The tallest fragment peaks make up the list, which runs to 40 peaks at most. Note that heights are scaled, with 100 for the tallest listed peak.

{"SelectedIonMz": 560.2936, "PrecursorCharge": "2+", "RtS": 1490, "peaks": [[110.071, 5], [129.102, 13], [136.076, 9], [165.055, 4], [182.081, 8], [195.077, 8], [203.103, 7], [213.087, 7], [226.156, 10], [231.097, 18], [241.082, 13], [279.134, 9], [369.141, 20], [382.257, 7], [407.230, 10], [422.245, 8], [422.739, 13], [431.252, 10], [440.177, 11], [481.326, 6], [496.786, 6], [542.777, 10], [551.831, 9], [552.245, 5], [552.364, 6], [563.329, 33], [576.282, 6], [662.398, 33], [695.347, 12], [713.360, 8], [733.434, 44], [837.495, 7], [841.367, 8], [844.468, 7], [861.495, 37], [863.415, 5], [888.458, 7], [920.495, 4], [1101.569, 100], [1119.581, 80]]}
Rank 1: EEQAVRPKY
Assignment confidence: confident, 99%
Modified residues: none; Elemental formula: C49H78N14O16; Monoisotopic mass: 1118.5720 Da; Error: +0.6 ppm; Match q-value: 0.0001; Protein's organism: Homo sapiens; Precursor neutral mass: 1118.573 Da; Order taken from the database: P7-K8
Peak identities: y(1)+ at 182.081, y(3)+ at 407.230, y(4)+ at 563.329, y(5)+ at 662.398, y(6)+ at 733.434, y(7)+ at 861.495, y(7)++ at 431.252, b(6)+ at 713.360, y(7)-NH3+ at 844.468, y(7)-NH3++ at 422.739, b(2)-H2O+ at 241.082, b(3)-H2O+ at 369.141, b(4)-H2O+ at 440.177, b(6)-H2O+ at 695.347, b(8)-H2O+ at 920.495, a(2)+ at 231.097, precursor+ at 1119.581, internal-PK at 226.156, internal-RPK at 382.257, internal-VRPK at 481.326, imm. Y at 136.076

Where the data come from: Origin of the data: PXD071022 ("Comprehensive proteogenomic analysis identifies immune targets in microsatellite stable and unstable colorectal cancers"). The sample originates from Homo sapiens. Conditions of this sample: material: primary tumor tissue (sigmoid colon); clinical group: colon adenocarcinoma; extract: HLA class I peptides (W6/32 immunoprecipitation). The samples were not digested with a protease. MS/MS acquired on Orbitrap Ascend.